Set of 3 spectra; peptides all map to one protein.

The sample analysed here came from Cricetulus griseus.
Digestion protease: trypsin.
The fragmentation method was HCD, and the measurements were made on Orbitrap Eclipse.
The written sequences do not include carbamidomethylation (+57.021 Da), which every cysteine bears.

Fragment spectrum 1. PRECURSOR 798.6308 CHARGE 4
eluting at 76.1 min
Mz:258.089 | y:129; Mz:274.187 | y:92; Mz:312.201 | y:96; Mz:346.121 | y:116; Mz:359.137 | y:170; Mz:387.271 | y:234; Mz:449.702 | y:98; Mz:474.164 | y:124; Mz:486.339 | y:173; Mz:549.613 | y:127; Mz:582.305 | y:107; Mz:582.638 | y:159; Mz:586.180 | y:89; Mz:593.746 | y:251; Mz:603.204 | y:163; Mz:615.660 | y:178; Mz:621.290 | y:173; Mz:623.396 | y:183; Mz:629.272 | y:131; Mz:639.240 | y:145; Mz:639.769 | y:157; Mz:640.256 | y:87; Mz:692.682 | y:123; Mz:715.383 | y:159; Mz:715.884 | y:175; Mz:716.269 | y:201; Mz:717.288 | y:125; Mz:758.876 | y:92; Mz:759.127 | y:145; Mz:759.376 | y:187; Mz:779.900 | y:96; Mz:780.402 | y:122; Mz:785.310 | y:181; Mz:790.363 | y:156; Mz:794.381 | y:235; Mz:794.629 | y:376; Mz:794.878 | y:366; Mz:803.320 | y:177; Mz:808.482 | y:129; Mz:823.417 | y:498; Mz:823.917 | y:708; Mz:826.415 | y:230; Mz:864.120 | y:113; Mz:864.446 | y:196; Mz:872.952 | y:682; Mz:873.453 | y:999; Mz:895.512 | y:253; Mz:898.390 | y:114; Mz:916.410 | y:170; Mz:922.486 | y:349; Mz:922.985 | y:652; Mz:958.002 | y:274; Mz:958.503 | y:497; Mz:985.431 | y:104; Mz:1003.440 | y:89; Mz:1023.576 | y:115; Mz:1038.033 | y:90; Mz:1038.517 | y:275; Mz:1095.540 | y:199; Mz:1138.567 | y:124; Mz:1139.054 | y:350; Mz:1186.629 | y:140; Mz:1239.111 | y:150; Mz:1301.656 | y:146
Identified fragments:
m/z 258.089: b2
m/z 274.187: y2
m/z 312.201: y5++
m/z 346.121: int(TDE)
m/z 359.137: b3
m/z 387.271: y3
m/z 474.164: b4
m/z 486.339: y4
m/z 582.305: y15+++
m/z 582.638: y15+++ 13C
m/z 603.204: b5
m/z 623.396: y5
m/z 715.383: y12++
m/z 715.884: y12++ 13C
m/z 759.376: y20+++
m/z 779.900: y13++
m/z 780.402: y13++ 13C
m/z 785.310: b7-H2O
m/z 794.381: prec-NH3++++
m/z 794.629: prec-NH3++++ 13C
m/z 794.878: prec-NH3++++ 13C2
m/z 803.320: b7
m/z 808.482: y7
m/z 823.417: y14++
m/z 823.917: y14++ 13C
m/z 864.446: y15-NH3++
m/z 872.952: y15++
m/z 873.453: y15++ 13C
m/z 895.512: y8
m/z 898.390: b8-H2O
m/z 916.410: b8
m/z 922.486: y16++
m/z 922.985: y16++ 13C
m/z 958.002: y17++
m/z 958.503: y17++ 13C
m/z 985.431: b9-H2O
m/z 1003.440: b9
m/z 1023.576: y9
m/z 1038.033: y18++
m/z 1138.567: y20++
m/z 1186.629: y10
m/z 1301.656: y11
Top candidate: CPTDELSLSNCAVVSEKDYQSGQHVIVR (very high)

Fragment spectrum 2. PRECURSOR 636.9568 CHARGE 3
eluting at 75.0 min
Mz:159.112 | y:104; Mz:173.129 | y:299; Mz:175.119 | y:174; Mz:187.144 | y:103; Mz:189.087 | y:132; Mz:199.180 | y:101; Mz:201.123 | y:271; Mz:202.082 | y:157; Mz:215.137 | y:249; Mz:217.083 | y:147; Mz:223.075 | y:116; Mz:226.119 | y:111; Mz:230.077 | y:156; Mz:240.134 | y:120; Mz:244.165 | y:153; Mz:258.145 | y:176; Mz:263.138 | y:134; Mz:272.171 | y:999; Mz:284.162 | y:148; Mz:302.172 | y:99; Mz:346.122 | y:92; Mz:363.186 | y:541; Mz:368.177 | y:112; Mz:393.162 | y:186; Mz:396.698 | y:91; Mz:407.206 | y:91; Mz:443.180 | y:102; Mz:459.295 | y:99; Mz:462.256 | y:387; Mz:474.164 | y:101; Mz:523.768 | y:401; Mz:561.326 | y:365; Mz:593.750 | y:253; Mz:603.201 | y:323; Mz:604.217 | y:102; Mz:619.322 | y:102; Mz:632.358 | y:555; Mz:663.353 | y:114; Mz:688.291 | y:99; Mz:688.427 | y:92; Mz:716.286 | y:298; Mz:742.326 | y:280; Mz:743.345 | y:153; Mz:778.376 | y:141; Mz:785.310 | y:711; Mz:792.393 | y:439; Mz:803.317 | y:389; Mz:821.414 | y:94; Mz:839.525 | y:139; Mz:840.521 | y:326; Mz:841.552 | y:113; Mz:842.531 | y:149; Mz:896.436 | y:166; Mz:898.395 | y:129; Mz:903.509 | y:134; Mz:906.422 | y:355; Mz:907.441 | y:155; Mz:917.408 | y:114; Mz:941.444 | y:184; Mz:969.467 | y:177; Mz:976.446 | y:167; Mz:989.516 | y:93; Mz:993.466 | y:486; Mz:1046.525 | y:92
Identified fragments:
m/z 173.129: int(LS-CO)
m/z 189.087: int(TD-CO)
m/z 201.123: int(LS)
m/z 202.082: int(SN)
m/z 217.083: int(TD)
m/z 258.145: y2-H2O
m/z 346.122: int(TDE)
m/z 363.186: y3
m/z 396.698: y7++
m/z 462.256: y4
m/z 474.164: b4
m/z 561.326: y5
m/z 603.201: b5
m/z 632.358: y6
m/z 688.291: a6
m/z 716.286: b6
m/z 785.310: b7-H2O
m/z 792.393: y7
m/z 803.317: b7
m/z 898.395: b8-H2O
m/z 906.422: y8
m/z 976.446: y9-NH3
m/z 993.466: y9
Top candidate: CPTDELSLSNCAVVSEK (very high)

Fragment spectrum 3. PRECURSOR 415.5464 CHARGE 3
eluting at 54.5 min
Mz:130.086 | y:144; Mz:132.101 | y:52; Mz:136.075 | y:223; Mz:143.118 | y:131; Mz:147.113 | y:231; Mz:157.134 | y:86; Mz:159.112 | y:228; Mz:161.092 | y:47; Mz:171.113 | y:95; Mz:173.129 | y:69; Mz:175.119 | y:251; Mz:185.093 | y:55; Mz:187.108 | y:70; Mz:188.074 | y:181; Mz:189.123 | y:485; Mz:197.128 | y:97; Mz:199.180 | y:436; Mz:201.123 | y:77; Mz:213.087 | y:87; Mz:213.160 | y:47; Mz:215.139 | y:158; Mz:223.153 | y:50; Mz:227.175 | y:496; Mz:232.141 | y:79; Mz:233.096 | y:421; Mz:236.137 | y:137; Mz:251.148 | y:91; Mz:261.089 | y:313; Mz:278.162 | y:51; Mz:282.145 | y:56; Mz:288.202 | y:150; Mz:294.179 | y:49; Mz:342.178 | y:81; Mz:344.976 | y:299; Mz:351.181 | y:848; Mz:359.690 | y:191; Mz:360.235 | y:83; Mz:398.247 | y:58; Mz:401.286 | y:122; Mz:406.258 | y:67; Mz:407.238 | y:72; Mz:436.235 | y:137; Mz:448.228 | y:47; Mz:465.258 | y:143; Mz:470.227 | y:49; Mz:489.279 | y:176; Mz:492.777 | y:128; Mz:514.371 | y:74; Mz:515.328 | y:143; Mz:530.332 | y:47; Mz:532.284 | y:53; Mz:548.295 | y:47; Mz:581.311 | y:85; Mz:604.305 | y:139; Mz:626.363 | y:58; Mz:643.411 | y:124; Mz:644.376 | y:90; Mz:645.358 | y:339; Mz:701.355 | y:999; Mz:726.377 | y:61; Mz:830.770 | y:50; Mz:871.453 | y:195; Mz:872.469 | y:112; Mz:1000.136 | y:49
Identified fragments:
m/z 175.119: y1
m/z 232.141: y2
m/z 233.096: a2
m/z 236.137: y4-H2O++
m/z 261.089: b2
m/z 342.178: y6-H2O++
m/z 351.181: y6++
m/z 360.235: y3
m/z 436.235: y8++
m/z 470.227: int(PDEK)
m/z 489.279: y4
m/z 492.777: y9++
m/z 548.295: y10-H2O++
m/z 604.305: y5
m/z 701.355: y6
m/z 871.453: y8
Top candidate: MEIGLPDEKGR (very high)

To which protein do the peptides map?
Vesicle-fusing ATPase (NSF, P18708).

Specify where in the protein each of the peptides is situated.
CPTDELSLSNCAVVSEK (11-27), CPTDELSLSNCAVVSEKDYQSGQHVIVR (11-38), MEIGLPDEKGR (393-403).

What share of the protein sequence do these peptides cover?
Covered: 39 of 744 residues = 5%.